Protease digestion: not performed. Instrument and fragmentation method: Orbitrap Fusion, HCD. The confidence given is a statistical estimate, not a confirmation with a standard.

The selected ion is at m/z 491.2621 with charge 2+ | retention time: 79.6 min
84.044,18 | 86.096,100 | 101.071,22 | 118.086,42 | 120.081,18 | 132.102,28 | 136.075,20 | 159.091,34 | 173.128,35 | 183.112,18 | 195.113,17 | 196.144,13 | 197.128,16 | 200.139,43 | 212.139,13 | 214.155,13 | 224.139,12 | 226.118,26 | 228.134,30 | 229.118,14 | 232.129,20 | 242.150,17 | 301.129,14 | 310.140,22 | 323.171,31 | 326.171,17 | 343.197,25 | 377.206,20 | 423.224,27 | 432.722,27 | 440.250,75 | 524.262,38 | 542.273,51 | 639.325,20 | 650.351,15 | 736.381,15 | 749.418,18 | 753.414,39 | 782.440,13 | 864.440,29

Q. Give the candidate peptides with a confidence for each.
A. QLWNPPQV
Confidence: 99%
Alternatives: nothing close

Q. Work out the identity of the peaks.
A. 84.04 immonium Q-NH3 | 86.10 immonium L/I | 101.07 a1 | 118.09 y1 | 159.09 immonium W | 195.11 internal PP | 214.16 a2 | 224.14 b2-H2O | 226.12 internal PQ | 228.13 y2-H2O | 229.12 y2-NH3 | 242.15 b2 | 301.13 internal WN | 323.17 internal PPQ | 326.17 y3-NH3 | 343.20 y3 | 423.22 y4-NH3 | 440.25 y4 | 524.26 b4-H2O | 542.27 b4 | 639.33 b5 | 736.38 b6 | 864.44 b7

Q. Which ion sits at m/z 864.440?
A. The ion b7 accounts for m/z 864.440: the first 7 residues (QLWNPPQ), charge 1+.

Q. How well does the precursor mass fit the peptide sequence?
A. theoretical_mz=491.2613; error=+1.7 ppm.

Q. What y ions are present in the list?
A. y1, y3 and y4.

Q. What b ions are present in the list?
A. b2, b4, b5, b6 and b7.